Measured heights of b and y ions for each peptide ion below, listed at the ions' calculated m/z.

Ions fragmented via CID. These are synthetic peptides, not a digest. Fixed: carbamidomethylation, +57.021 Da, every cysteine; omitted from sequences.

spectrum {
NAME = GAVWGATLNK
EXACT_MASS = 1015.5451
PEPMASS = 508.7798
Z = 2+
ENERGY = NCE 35
#m/z	Height	Ion
147.113	10	y(1)
228.134	240	b(3)
261.156	100	y(2)
374.240	90	y(3)
395.216	230	y(7)^2
414.214	490	b(4)
444.751	729	y(8)^2
471.235	120	b(5)
475.287	220	y(4)
480.269	30	y(9)^2
542.272	300	b(6)
546.325	160	y(5)
603.346	999	y(6)
643.320	70	b(7)
756.404	70	b(8)
789.425	969	y(7)
870.447	130	b(9)
888.494	60	y(8)
}

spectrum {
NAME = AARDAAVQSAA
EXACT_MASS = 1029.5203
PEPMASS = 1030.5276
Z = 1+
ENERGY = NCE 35
#m/z	Height	Ion
299.183	40	b(3)
376.183	10	y(4)
414.210	200	b(4)
475.251	40	y(5)
485.247	70	b(5)
556.284	100	b(6)
655.352	90	b(7)
783.411	170	b(8)
870.443	170	b(9)
888.453	280	y(9)
941.480	400	b(10)
959.490	999	y(10)
}

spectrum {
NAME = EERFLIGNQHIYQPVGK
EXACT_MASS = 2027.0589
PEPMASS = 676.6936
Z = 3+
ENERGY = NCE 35
#m/z	Height	Ion
204.134	110	y(2)
208.100	10	b(3)^2
303.203	30	y(3)
400.255	430	y(4)
415.194	60	b(3)
471.264	250	y(8)^2
480.251	20	b(8)^2
528.314	60	y(5)
535.293	50	y(9)^2
544.280	100	b(9)^2
562.262	30	b(4)
592.315	30	y(10)^2
612.810	999	b(10)^2
620.825	140	y(11)^2
669.352	380	b(11)^2
691.377	769	y(6)
733.909	30	y(13)^2
750.883	400	b(12)^2
788.430	190	b(6)
804.461	599	y(7)
807.444	110	y(14)^2
814.913	959	b(13)^2
845.452	70	b(7)
863.439	130	b(14)^2
885.494	40	y(15)^2
912.973	659	b(15)^2
941.520	430	y(8)
950.015	60	y(16)^2
959.495	90	b(8)
1069.579	80	y(9)
1087.553	280	b(9)
1224.612	50	b(10)
1240.643	20	y(11)
1337.696	30	b(11)
1500.759	10	b(12)
}

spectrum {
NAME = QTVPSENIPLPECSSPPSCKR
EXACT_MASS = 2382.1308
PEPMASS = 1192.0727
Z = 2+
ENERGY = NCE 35
#m/z	Height	Ion
463.245	20	y(3)
513.267	50	b(5)
642.309	10	b(6)
647.329	20	y(5)
652.790	40	y(11)^2
744.382	310	y(6)
757.858	90	y(13)^2
814.400	60	y(14)^2
831.414	60	y(7)
869.436	30	b(8)
871.422	140	y(15)^2
918.446	60	y(8)
935.943	30	y(16)^2
1027.985	959	y(18)^2
1077.520	120	y(19)^2
1078.477	260	y(9)
1079.573	150	b(10)
1105.017	10	b(20)^2
1128.043	30	y(20)^2
1176.626	40	b(11)
1207.519	10	y(10)
1304.572	609	y(11)
1305.668	440	b(12)
1417.656	20	y(12)
1465.699	10	b(13)
1514.709	999	y(13)
1627.793	30	y(14)
1639.763	20	b(15)
1741.836	40	y(15)
}

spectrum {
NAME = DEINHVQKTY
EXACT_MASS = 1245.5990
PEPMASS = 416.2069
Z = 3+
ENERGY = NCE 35
#m/z	Height	Ion
182.081	20	y(1)
245.077	180	b(2)
358.161	20	b(3)
388.208	30	y(6)^2
445.230	210	y(7)^2
501.772	999	y(8)^2
533.270	10	b(9)^2
539.282	20	y(4)
566.293	10	y(9)^2
}

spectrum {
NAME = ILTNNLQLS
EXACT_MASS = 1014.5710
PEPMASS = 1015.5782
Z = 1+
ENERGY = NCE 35
#m/z	Height	Ion
442.266	20	b(4)
460.277	20	y(4)
556.309	60	b(5)
574.320	20	y(5)
669.393	150	b(6)
688.362	20	y(6)
789.410	90	y(7)
797.452	350	b(7)
902.494	20	y(8)
910.536	999	b(8)
}

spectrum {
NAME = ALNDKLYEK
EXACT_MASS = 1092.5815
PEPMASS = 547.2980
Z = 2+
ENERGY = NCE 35
#m/z	Height	Ion
185.128	120	b(2)
276.155	110	y(2)
299.171	50	b(3)
340.703	40	y(5)^2
398.216	30	y(6)^2
414.198	190	b(4)
439.219	300	y(3)
455.237	999	y(7)^2
474.245	30	b(8)^2
511.779	410	y(8)^2
552.303	80	y(4)
655.377	200	b(6)
680.398	300	y(5)
795.425	220	y(6)
818.441	290	b(7)
909.468	669	y(7)
947.483	350	b(8)
}

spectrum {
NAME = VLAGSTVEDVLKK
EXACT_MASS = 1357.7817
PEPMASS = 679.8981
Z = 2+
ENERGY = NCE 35
#m/z	Height	Ion
213.160	60	b(2)
275.208	30	y(2)
284.197	30	b(3)
341.218	20	b(4)
388.292	40	y(3)
415.753	20	y(7)^2
428.250	20	b(5)
466.277	30	y(8)^2
487.360	120	y(4)
509.793	50	y(9)^2
529.298	60	b(6)
538.303	160	y(10)^2
573.822	999	y(11)^2
602.387	90	y(5)
606.845	40	b(12)^2
628.366	40	b(7)
630.364	320	y(12)^2
731.430	180	y(6)
757.409	20	b(8)
830.498	200	y(7)
872.436	80	b(9)
931.546	200	y(8)
971.504	30	b(10)
1018.578	110	y(9)
1075.599	200	y(10)
1084.589	40	b(11)
1146.636	410	y(11)
1212.683	80	b(12)
}

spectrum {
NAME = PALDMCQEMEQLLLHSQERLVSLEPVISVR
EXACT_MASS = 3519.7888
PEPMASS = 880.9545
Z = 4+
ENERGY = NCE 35
#m/z	Height	Ion
282.181	32	b(3)
335.716	32	y(6)^2
397.208	129	b(4)
474.303	48	y(4)
500.295	16	y(9)^2
528.249	64	b(5)
573.372	32	y(5)
617.015	16	y(16)^3
654.709	16	y(17)^3
670.425	403	y(6)
684.422	97	y(12)^2
688.279	48	b(6)
692.404	32	y(18)^3
730.099	32	y(19)^3
748.943	81	y(13)^2
770.694	48	b(19)^3
772.785	48	y(20)^3
799.467	129	y(7)
808.389	113	b(20)^3
812.973	129	y(14)^2
815.799	32	y(21)^3
816.338	113	b(7)
841.411	177	b(21)^3
856.489	516	y(15)^2
859.479	177	y(22)^3
870.422	64	b(22)^3
902.493	177	y(23)^3
905.420	32	b(15)^2
908.117	48	b(23)^3
912.551	64	y(8)
925.018	838	y(16)^2
945.380	274	b(8)
948.936	48	b(16)^2
981.560	628	y(17)^2
983.482	81	b(25)^3
998.523	580	y(25)^3
999.583	500	y(9)
1012.966	16	b(17)^2
1016.505	48	b(26)^3
1038.102	370	y(18)^2
1042.203	467	y(26)^3
1054.199	32	b(27)^3
1076.421	97	b(9)
1077.487	113	b(18)^2
1080.546	999	y(27)^3
1083.210	48	b(28)^3
1094.644	274	y(19)^2
1098.652	64	y(10)
1116.233	16	b(29)^3
1155.537	32	b(19)^2
1158.674	129	y(20)^2
1205.464	48	b(10)
1211.736	32	y(11)
1223.195	113	y(21)^2
1261.614	48	b(21)^2
1288.715	81	y(22)^2
1333.522	64	b(11)
1353.236	48	y(23)^2
1426.193	48	b(24)^2
1446.606	32	b(12)
1559.690	16	b(13)
}

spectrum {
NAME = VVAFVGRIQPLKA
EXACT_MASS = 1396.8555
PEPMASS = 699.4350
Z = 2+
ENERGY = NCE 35
#m/z	Height	Ion
199.144	20	b(2)
218.150	70	y(2)
270.181	40	b(3)
331.234	20	y(3)
413.269	30	y(7)^2
417.250	80	b(4)
428.287	190	y(4)
441.780	20	y(8)^2
485.795	40	b(9)^2
516.318	50	b(5)
534.322	90	b(10)^2
556.345	30	y(5)
564.848	80	y(10)^2
573.340	30	b(6)
590.864	80	b(11)^2
600.367	220	y(11)^2
649.901	60	y(12)^2
654.911	999	b(12)^2
669.429	130	y(6)
729.441	70	b(7)
825.531	20	y(7)
842.525	130	b(8)
882.552	140	y(8)
970.583	719	b(9)
981.620	70	y(9)
1067.636	40	b(10)
1128.689	40	y(10)
1180.720	450	b(11)
1199.726	60	y(11)
}

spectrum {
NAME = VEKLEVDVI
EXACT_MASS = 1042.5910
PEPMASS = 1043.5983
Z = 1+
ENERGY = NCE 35
#m/z	Height	Ion
357.213	20	b(3)
470.297	110	b(4)
599.340	110	b(5)
698.408	340	b(6)
813.435	340	b(7)
815.487	80	y(7)
912.504	999	b(8)
}

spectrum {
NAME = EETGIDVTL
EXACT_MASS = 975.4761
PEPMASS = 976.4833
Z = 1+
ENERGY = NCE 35
#m/z	Height	Ion
360.140	20	b(3)
447.245	20	y(4)
530.246	110	b(5)
560.329	10	y(5)
617.350	40	y(6)
645.273	120	b(6)
718.398	260	y(7)
744.341	999	b(7)
845.389	589	b(8)
}

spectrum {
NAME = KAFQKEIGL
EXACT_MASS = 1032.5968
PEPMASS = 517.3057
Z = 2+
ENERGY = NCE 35
#m/z	Height	Ion
189.123	230	y(2)
200.139	100	b(2)
302.207	180	y(3)
344.205	20	y(6)^2
347.208	170	b(3)
366.706	130	b(6)^2
417.740	60	y(7)^2
423.248	979	b(7)^2
431.250	60	y(4)
451.758	280	b(8)^2
475.266	200	b(4)
559.345	480	y(5)
603.361	340	b(5)
687.404	250	y(6)
732.404	340	b(6)
834.472	819	y(7)
845.488	460	b(7)
902.509	90	b(8)
905.509	999	y(8)
}